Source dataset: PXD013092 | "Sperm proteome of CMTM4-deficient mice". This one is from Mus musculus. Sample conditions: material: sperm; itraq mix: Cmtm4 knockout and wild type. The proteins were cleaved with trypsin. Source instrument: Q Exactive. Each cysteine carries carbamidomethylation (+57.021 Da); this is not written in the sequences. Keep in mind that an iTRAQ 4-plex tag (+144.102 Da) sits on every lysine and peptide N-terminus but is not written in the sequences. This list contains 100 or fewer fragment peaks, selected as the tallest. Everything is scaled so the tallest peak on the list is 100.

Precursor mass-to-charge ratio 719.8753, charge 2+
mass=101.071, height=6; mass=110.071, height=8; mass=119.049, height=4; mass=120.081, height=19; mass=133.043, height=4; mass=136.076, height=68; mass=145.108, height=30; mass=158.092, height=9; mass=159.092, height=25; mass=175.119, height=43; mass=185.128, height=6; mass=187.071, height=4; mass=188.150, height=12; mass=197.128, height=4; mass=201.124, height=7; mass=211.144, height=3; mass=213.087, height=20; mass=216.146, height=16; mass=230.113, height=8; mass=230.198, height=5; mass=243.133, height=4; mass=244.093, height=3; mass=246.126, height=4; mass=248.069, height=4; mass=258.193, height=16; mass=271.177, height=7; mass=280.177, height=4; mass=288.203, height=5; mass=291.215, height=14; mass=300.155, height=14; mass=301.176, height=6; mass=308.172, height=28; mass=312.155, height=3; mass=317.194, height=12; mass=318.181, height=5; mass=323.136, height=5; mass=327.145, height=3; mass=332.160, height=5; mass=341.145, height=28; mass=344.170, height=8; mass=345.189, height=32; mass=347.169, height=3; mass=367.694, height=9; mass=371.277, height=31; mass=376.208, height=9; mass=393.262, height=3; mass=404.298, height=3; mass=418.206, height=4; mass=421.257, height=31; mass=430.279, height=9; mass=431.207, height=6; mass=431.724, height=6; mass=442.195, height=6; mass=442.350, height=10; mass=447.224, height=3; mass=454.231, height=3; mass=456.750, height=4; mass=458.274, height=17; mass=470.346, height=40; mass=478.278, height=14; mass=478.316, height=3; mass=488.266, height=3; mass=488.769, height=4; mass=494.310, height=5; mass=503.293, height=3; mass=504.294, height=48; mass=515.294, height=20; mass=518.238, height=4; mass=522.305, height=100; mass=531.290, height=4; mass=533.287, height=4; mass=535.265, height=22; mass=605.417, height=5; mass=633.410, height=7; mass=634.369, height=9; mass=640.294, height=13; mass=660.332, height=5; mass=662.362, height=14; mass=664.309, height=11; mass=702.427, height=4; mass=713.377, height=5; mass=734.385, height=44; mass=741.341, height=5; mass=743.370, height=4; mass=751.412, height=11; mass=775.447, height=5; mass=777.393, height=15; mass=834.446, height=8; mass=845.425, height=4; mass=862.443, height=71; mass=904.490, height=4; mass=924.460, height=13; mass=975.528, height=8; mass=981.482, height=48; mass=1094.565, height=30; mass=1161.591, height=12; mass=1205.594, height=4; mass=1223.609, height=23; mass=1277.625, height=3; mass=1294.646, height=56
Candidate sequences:
1. AELGFLESCLR - confident, 99%
PTMs: only the fixed ones
Backbone bonds with an ion: 9 of 10
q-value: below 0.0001
Protein: Geranylgeranyl transferase type-2 subunit alpha (Rabggta, Q9JHK4)
Protein positions: 91-101
Organism: Mus musculus
Neutral mass: 1437.736 Da
Peak annotations: 981.48: y8+, 175.12: y1+, 345.19: b2+, 145.11: tag ion, 1094.57: y9+, 1223.61: y10+, 535.27: y4+, 515.29: b4+, 120.08: immonium F, 458.27: b3+, 216.15: b1+, 777.39: y6+, 300.16: internal ELG, 662.36: b5+, 924.46: y7+, 188.15: a1+, 317.19: a2+, 664.31: y5+, 158.09: y1-NH3+, 634.37: a5+, 430.28: a3+, 271.18: y2-NH3+, 431.21: y3-NH3+, 775.45: b6+, 318.18: internal LGF, 288.20: y2+, 518.24: y4-NH3+, 133.04: immonium C(cam), 1205.59: y10-H2O+, 904.49: b7+, 447.22: internal ELGF